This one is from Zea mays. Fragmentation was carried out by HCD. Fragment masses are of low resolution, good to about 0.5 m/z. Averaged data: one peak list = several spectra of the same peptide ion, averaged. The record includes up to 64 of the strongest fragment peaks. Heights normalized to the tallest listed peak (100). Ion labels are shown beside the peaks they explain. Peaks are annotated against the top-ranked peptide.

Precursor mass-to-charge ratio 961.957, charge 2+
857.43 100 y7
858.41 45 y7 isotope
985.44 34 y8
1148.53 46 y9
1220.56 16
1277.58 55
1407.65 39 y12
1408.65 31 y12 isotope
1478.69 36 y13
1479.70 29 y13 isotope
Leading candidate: DSEIAMGAYQPYHLATR
Reliability: 0.90
Elemental formula: C84H127N23O27S | Monoisotopic mass: 1921.8992 Da | Intensity explained: 84% | Source protein: Phospholipase D alpha 1 (PLD1, Q43270) | Position in protein: 691-707 | Order not fixed by the main ion series: D1-I4, M6-A8, P11-R17